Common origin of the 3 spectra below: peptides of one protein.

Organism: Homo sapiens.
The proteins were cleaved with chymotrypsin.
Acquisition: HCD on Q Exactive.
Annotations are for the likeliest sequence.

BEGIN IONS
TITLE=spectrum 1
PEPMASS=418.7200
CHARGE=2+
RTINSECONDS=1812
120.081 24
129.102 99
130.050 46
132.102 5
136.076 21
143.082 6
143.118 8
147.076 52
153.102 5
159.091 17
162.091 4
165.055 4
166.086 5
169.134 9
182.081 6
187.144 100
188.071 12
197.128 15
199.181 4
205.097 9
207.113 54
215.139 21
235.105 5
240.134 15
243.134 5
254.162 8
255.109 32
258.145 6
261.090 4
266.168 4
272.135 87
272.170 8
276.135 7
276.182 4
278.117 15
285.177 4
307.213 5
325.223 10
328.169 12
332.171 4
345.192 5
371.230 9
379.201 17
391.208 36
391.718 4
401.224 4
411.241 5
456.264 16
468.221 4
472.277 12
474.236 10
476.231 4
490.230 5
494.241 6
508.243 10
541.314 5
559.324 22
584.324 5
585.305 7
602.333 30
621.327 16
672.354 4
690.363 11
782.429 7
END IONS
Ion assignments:
- y1 +Q, 147.076
- y2 +M, 278.117
- y4 +PV, 474.236
- y5 +K, 602.333
- b2 +SF, 235.105
- b5 +KPV, 559.324
- b6 +M, 690.363
- y1-NH3, 130.050
- y2-NH3, 261.090
- y5-NH3, 585.305
- b3-H2O, 345.192
- b5-H2O, 541.314
- b6-H2O, 672.354
- a2, 207.113
- int(KPV), 325.223
- int(PVM), 328.169
- int(KPVM), 456.264
- immonium F, 120.081
Peptide matches:
1. SFKPVMQ - secure, 98%

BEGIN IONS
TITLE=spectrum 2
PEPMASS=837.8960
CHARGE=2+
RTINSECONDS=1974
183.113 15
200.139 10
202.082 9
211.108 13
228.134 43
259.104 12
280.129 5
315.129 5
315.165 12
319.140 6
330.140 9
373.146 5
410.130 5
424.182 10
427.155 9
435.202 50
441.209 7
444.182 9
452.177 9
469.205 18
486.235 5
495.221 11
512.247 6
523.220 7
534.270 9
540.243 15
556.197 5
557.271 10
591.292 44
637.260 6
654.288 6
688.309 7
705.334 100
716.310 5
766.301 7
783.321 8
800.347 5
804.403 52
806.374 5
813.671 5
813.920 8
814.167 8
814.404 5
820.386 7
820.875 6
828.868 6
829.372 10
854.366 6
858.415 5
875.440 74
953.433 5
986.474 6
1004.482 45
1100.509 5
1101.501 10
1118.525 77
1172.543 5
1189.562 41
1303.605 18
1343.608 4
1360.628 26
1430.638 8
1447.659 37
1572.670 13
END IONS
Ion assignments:
- y3 +REM, 435.202
- y4 +V, 534.270
- y5 +G, 591.292
- y6 +N, 705.334
- y7 +V, 804.403
- y8 +A, 875.440
- y9 +E, 1004.482
- y10 +N, 1118.525
- y11 +A, 1189.562
- y12 +N, 1303.605
- y13 +G, 1360.628
- y14 +S, 1447.659
- b2 +LN, 228.134
- b3 +S, 315.165
- b5 +GN, 486.235
- b6 +A, 557.271
- b8 +NE, 800.347
- y6-NH3, 688.309
- y8-NH3, 858.415
- y9-H2O, 986.474
- y10-H2O, 1100.509
- y10-NH3, 1101.501
- y11-NH3, 1172.543
- y13-NH3, 1343.608
- y14-NH3, 1430.638
- b2-NH3, 211.108
- b5-NH3, 469.205
- b6-NH3, 540.243
- b7-NH3, 654.288
- b8-NH3, 783.321
- b9-NH3, 854.366
- b10-NH3, 953.433
- a2, 200.139
- int(NS), 202.082
- int(NSG), 259.104
- int(ANE), 315.129
- int(SGNA), 330.140
- int(NSGN), 373.146
Peptide matches:
1. LNSGNANEAVNGVREM - secure, 99%

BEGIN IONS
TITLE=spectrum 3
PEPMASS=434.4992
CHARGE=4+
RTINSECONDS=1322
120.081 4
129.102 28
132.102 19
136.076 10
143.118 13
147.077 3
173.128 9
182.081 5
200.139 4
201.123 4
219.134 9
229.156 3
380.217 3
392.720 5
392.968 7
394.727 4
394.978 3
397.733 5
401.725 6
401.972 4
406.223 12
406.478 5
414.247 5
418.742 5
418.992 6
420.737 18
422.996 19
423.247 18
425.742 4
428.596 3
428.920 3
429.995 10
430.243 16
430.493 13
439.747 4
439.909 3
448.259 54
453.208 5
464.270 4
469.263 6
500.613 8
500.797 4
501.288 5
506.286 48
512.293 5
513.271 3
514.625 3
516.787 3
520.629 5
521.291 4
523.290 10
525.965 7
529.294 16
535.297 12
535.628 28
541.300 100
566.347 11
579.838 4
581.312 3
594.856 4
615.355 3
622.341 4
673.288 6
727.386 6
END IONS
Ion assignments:
- y1 +L, 132.102
- y2 +S, 219.134
- y7^2, 420.737
- b4, 414.247
- b8^2, 448.259
- b9^2 +H, 516.787
- b10^2 +E, 581.312
- b11^3 +R, 439.909
- b13^3 +AK, 506.286
- b14^3 +S, 535.297
- y2-H2O, 201.123
- b8-NH3^2, 439.747
- p-H2O^4, 429.995
- p-NH3^4, 430.243
- p-NH3^4+i, 430.493
Peptide matches:
1. RTVGPRLDHERAKSL - secure, 99%

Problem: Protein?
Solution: Eukaryotic translation initiation factor 4 gamma 2 (EIF4G2, P78344).

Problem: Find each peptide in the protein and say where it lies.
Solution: RTVGPRLDHERAKSL (259-273), LNSGNANEAVNGVREM (556-571), SFKPVMQ (811-817).

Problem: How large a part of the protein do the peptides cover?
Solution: Sequence coverage is 4% (38 of 907 residues).